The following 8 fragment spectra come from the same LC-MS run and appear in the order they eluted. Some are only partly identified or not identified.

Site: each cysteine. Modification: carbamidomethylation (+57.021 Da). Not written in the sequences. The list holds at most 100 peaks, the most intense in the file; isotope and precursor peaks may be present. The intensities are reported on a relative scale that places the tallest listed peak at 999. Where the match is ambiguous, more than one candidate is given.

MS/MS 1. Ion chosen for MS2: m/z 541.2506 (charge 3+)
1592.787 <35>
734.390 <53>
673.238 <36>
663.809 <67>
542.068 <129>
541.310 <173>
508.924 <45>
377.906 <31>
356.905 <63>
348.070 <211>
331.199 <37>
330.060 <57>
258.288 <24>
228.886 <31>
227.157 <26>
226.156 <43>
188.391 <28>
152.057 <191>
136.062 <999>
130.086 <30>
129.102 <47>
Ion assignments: 331.199 is y3, 734.390 is y7, 226.156 is b2, 129.102 is y1-H2O, 130.086 is y1-NH3
Best hit: KPS[Phospho]DDKHFGQAPSK
Probability correct: 60%
Neutral mass: 1620.730 Da

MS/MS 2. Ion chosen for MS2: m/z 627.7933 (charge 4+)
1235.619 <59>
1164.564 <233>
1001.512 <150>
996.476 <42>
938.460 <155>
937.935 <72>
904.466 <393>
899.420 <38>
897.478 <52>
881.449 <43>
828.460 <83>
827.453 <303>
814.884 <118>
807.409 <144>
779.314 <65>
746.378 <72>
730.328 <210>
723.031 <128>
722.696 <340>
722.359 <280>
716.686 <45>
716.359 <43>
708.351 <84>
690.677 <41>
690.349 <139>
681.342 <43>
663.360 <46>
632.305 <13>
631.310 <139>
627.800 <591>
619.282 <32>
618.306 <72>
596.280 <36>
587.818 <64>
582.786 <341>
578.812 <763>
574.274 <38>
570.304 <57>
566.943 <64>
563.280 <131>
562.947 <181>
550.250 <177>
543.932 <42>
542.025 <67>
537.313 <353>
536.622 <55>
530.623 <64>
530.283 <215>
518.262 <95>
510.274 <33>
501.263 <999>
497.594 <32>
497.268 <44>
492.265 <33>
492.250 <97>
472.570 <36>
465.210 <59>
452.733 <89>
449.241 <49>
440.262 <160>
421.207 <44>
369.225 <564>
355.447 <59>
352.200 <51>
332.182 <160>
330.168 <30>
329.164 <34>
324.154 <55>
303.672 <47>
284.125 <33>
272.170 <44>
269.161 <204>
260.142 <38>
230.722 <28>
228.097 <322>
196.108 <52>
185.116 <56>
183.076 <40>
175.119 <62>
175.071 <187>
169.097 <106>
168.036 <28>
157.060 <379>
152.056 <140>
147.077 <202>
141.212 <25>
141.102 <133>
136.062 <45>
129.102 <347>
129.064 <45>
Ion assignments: 175.119 is y1, 272.170 is y2, 369.225 is y3, 185.116 is y3^2+, 440.262 is y4, 537.313 is y5, 269.161 is y5^2+, 550.250 is y11^2+, 175.071 is b2, 352.200 is y3-NH3, 303.672 is y6-H3PO4^2+, 663.360 is y7-H3PO4, 332.182 is y7-H3PO4^2+, 807.409 is y9-H3PO4, 904.466 is y10-H3PO4, 452.733 is y10-H3PO4^2+, 1001.512 is y11-H3PO4, 501.263 is y11-H3PO4^2+, 157.060 is b2-H2O, 228.097 is b3-H2O, 632.305 is b13-NH3^2+, 147.077 is a2, 141.102 is AP-CO internal, 169.097 is AP internal, 284.125 is PAD internal, 324.154 is PEP internal, 421.207 is PEPP internal
Best hit: SSAPADSERGPKPEPPGSGS[Phospho]PAPPR
Probability correct: 90%
Mods: phosphorylation on S20; Matched intensity: 42%; Neutral mass: 2507.144 Da

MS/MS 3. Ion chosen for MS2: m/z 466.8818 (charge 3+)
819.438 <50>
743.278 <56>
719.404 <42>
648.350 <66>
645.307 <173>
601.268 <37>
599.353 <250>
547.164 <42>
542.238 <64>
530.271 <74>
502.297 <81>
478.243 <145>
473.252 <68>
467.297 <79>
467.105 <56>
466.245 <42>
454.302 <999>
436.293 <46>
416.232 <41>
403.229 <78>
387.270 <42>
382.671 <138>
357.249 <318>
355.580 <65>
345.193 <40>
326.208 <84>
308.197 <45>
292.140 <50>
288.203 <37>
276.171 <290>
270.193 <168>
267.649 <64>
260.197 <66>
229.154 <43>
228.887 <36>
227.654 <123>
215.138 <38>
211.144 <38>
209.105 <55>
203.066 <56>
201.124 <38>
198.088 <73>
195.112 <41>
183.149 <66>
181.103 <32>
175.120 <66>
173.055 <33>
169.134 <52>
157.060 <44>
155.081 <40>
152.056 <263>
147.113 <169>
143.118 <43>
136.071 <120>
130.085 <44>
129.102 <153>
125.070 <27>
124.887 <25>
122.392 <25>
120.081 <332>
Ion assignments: 147.113 is y1, 260.197 is y2, 357.249 is y3, 454.302 is y4, 227.654 is y4^2+, 276.171 is b2, 743.278 is b7, 129.102 is y1-H2O, 130.085 is y1-NH3, 436.293 is y4-H2O, 345.193 is b3-H3PO4, 416.232 is b4-H3PO4, 473.252 is b5-H3PO4, 530.271 is b6-H3PO4, 173.055 is GD internal, 183.149 is PL-CO internal, 195.112 is PP internal, 203.066 is DS internal, 211.144 is PL internal, 308.197 is PPL internal, 120.081 is immonium F
Best hit: KFS[Phospho]AGGDSDPPLK
Probability correct: 99%
Mods: phosphorylation on S3; Matched intensity: 52%; Neutral mass: 1397.624 Da

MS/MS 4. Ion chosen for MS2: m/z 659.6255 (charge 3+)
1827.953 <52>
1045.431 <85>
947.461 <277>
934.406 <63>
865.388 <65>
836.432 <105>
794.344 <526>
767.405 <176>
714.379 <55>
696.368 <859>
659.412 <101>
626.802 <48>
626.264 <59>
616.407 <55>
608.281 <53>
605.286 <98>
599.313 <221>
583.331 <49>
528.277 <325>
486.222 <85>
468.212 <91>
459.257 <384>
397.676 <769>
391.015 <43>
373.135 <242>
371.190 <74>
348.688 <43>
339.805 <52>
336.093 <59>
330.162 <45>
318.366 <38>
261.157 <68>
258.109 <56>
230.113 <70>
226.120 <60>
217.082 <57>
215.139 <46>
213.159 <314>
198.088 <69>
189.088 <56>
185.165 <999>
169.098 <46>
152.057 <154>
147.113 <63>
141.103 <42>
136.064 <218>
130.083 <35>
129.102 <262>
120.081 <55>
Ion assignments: 147.113 is y1, 261.157 is y2, 459.257 is y4, 626.264 is y5, 794.344 is y7, 397.676 is y7^2+, 865.388 is y8, 213.159 is b2, 129.102 is y1-H2O, 528.277 is y5-H3PO4, 599.313 is y6-H3PO4, 696.368 is y7-H3PO4, 348.688 is y7-H3PO4^2+, 767.405 is y8-H3PO4, 934.406 is y9-H2O, 185.165 is a2, 141.103 is AP-CO internal, 169.098 is AP internal, 189.088 is TS internal, 217.082 is DT internal
Best hit: VLDTSSLT[Phospho]QSAPAS[Phospho]PTNK
Probability correct: 25%
Next best: VLDTSS[Phospho]LTQSAPAS[Phospho]PTNK [20%]; VLDTS[Phospho]SLTQSAPAS[Phospho]PTNK [15%]; VLDTSSLTQS[Phospho]APAS[Phospho]PTNK [15%]
Neutral mass: 1975.855 Da

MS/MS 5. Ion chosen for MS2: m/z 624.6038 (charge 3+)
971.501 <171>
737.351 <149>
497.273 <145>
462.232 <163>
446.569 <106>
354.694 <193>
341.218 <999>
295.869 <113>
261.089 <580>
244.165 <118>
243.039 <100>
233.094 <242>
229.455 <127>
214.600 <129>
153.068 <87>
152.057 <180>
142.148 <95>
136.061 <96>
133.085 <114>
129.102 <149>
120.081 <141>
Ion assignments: 244.165 is y2, 341.218 is y3, 261.089 is b2, 129.102 is y1-H2O, 497.273 is y5-H3PO4, 233.094 is a2
Best hit: MEIGDTLSTAEESS[Phospho]PPK
Probability correct: 65%
Next best: MEIGDTLSTAEES[Phospho]SPPK [15%]
Neutral mass: 1870.790 Da

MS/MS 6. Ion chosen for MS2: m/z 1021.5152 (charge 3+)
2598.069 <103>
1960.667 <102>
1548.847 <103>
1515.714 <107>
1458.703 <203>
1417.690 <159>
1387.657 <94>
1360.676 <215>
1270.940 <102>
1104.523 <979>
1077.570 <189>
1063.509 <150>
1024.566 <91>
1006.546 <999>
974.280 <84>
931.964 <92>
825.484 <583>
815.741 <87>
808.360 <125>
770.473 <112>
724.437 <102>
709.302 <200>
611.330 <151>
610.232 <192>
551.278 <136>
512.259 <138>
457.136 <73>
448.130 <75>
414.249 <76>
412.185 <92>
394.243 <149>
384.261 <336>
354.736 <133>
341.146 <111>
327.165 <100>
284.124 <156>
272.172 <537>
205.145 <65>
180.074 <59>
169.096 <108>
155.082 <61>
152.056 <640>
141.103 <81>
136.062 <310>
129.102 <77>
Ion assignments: 272.172 is y2, 610.232 is y6, 709.302 is y7, 1104.523 is y12, 384.261 is b4, 724.437 is b8, 825.484 is b9, 512.259 is y6-H3PO4, 611.330 is y7-H3PO4, 1006.546 is y12-H3PO4, 1077.570 is y13-H3PO4, 1458.703 is y33-H2O^2+, 141.103 is PA-CO internal, 155.082 is PG internal, 169.096 is PA internal, 284.124 is PAD internal, 327.165 is TAGP internal, 341.146 is GPAD internal
Best hit: KAALPAATTPGPGLETAGPADAPAGAVVGGGS[Phospho]PR
Probability correct: 90%
Mods: phosphorylation on S32; Matched intensity: 59%; Neutral mass: 3061.524 Da

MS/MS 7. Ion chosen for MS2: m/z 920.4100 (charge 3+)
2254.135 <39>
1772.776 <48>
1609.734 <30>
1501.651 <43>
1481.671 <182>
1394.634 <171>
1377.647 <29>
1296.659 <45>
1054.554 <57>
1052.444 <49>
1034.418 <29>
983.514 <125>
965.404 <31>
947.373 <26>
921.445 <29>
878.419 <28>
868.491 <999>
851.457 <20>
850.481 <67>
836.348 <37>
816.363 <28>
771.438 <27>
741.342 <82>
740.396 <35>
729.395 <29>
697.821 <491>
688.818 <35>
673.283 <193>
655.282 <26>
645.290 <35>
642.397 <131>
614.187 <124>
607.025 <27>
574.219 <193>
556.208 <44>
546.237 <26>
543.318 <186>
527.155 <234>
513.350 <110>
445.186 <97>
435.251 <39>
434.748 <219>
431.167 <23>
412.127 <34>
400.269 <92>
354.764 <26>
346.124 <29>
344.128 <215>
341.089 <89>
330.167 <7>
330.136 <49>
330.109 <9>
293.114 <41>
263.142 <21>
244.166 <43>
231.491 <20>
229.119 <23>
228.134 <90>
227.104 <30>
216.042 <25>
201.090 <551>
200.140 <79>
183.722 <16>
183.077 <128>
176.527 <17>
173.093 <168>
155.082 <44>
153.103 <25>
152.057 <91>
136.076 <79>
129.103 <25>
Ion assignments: 244.166 is y2, 400.269 is y3, 513.350 is y4, 642.397 is y5, 771.438 is y6, 868.491 is y7, 434.748 is y7^2+, 983.514 is y8, 1054.554 is y9, 1394.634 is y11, 697.821 is y11^2+, 1481.671 is y12, 741.342 is y12^2+, 201.090 is b2, 129.103 is y1-H2O, 850.481 is y7-H2O, 851.457 is y7-NH3, 688.818 is y11-H2O^2+, 183.077 is b2-H2O, 173.093 is a2, 227.104 is PE internal, 229.119 is EV internal, 263.142 is VY internal, 293.114 is YE internal, 330.167 is TEV internal, 341.089 is PY[Phospho] internal, 344.128 is PMD internal, 346.124 is DTE internal, 412.127 is PY[Phospho]A internal, 527.155 is PY[Phospho]AD internal, 574.219 is PMDTE internal, 673.283 is PMDTEV internal, 136.076 is immonium Y, 216.042 is immonium Y(ph), 435.251 is y7^2+ iso1
Best hit: EALPMDTEVYESPY[Phospho]ADPEEIRPK
Probability correct: 98%
Mods: phosphorylation on Y14; Matched intensity: 76%; Neutral mass: 2758.208 Da

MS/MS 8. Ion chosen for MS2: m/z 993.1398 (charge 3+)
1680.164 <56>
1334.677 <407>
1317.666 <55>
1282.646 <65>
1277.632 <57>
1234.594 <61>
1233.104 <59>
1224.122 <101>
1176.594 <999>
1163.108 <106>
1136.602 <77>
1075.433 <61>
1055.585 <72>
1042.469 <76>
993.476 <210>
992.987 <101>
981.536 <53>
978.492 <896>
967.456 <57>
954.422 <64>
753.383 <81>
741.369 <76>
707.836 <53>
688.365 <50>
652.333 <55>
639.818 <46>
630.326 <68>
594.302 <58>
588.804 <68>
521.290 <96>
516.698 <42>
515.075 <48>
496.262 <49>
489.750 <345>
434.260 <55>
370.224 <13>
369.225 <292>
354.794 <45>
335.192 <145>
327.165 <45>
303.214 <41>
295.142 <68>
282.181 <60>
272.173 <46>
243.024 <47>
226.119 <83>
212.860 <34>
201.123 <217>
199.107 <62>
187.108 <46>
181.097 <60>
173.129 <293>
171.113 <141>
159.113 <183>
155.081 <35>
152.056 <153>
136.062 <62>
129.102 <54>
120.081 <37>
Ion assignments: 335.192 is y3, 434.260 is y4, 521.290 is y5, 652.333 is y6, 753.383 is y7, 978.492 is y9, 489.750 is y9^2+, 1176.594 is y11, 588.804 is y11^2+, 1277.632 is y12, 1334.677 is y13, 201.123 is b2, 967.456 is b9, 129.102 is y1-H2O, 630.326 is y12-H2O^2+, 282.181 is b3-H2O, 1234.594 is b12-H3PO4, 173.129 is a2, 159.113 is SV-CO internal, 171.113 is LG internal, 181.097 is PT-H2O internal, 187.108 is SV internal, 199.107 is PT internal, 226.119 is PQ internal, 327.165 is TPQ internal
Best hit: LSVGS[Phospho]VTSRPST[Phospho]PTLGTPTPQTMSVSTK
Probability correct: 25%
Next best: LSVGSVTS[Phospho]RPST[Phospho]PTLGTPTPQTMSVSTK [15%]; LSVGSVT[Phospho]SRPST[Phospho]PTLGTPTPQTMSVSTK [15%]; LSVGS[Phospho]VTSRPS[Phospho]TPTLGTPTPQTMSVSTK [10%]
Neutral mass: 2976.398 Da

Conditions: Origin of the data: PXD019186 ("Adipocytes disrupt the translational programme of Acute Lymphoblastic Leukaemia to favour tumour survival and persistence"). Organism(s): Homo sapiens. The study asks how bone marrow adipocytes change the signalling of acute lymphoblastic leukaemia cells. Nalm-6 cells were co-cultured with 3T3-L1 adipocytes or pre-adipocytes for 24 or 72 h, then profiled by label-free phosphoproteomics. There were two biological replicates per condition, each injected twice. Conditions of this sample: strain: Nalm-6; material: leukaemia cells isolated from co-culture; health: acute lymphoblastic leukaemia; medium: RPMI 1640 with 10% FBS; extract: phosphopeptides (TiO2 enrichment). Digestion: trypsin. Analysis was carried out on Q Exactive.